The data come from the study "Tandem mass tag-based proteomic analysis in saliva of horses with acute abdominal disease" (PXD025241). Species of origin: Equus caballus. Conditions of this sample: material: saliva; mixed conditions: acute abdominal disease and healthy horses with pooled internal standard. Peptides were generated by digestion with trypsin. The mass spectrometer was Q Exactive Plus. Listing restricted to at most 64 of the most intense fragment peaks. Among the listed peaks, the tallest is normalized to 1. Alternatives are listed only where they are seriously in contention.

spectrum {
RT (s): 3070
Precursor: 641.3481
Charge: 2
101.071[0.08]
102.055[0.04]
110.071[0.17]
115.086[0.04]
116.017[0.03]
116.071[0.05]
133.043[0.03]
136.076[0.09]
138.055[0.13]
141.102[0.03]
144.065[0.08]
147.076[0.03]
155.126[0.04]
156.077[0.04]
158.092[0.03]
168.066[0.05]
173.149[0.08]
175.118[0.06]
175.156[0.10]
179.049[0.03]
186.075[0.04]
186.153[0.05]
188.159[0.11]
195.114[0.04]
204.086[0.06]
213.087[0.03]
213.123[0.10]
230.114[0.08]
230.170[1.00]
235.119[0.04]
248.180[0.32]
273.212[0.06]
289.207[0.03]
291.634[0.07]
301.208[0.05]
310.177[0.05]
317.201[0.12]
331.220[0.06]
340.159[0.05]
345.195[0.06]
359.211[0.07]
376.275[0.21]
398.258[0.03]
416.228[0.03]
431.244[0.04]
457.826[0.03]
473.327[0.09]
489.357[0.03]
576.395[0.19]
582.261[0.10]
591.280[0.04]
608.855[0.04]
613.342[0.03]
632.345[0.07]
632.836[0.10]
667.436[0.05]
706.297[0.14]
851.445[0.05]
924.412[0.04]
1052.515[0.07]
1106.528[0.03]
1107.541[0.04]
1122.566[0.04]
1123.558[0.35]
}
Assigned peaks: 133.043 imm(C(cam)), 230.170 intact tag, 289.207 a1, 317.201 b1, 376.275 y1, 431.244 b2, 489.357 y2, 576.395 y3, 591.280 b3, 632.345 prec-H2O²⁺, 632.836 prec-NH3²⁺, 706.297 b4, 851.445 y5
Candidate sequences:
- [TMT6plex]-SNC[Carbamidomethyl]DSLK[TMT6plex] - 98%
Formula: C47[13C]8H94N12[15N]2O18S
Monoisotopic mass: 1280.6800 Da
Precursor error: +1.3 ppm
Matched intensity: 37%
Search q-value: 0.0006
Neutral mass: 1280.682 Da
Peptide ends: one end was not made by the enzyme